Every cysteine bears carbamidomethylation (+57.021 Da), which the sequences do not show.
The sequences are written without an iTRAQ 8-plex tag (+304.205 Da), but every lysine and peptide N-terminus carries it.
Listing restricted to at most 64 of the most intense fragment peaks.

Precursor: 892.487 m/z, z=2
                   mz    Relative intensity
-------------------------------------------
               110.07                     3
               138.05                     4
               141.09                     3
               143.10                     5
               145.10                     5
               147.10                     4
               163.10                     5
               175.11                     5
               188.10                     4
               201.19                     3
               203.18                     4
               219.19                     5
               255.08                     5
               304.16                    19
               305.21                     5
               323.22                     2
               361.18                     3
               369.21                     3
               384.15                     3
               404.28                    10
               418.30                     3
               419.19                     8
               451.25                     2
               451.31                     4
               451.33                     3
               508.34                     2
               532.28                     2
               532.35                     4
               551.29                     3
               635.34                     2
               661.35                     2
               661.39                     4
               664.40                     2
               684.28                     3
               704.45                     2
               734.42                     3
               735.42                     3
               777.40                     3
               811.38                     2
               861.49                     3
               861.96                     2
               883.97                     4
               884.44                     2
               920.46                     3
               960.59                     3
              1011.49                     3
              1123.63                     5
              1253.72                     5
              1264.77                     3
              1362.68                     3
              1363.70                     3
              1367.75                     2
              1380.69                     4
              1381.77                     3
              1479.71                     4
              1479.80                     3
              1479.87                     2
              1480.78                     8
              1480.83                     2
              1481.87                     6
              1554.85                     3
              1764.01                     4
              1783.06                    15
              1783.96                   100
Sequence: VQELSVYEIN[Deamidated]ER (prob. 99%)
Mods: deamidation on N10
Theoretical neutral mass: 1782.9306 Da
Intensity explained: 19%
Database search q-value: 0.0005
Measured neutral mass: 1782.959 Da
Fragment annotation:
* 304.16 = y2
* 404.28 = b1
* 419.19 = y3
* 532.28 = y4
* 532.35 = b2
* 661.39 = b3
* 861.49 = b5
* 883.97 = parent-NH3²⁺
* 1123.63 = b7
* 1362.68 = y11-H2O
* 1480.78 = b10

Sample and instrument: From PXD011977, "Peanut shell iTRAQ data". The sample is from Arachis hypogaea. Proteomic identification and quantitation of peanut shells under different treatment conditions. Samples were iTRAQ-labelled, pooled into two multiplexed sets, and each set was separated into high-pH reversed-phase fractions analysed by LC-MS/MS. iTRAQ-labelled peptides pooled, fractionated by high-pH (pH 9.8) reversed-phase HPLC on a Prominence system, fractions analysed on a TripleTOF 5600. Sample conditions: run type: fraction series; material: shell; extract: high-pH reversed-phase peptide fraction; itraq channels: mixed treatment conditions. The protease used was trypsin. Analysis was carried out on TripleTOF 5600.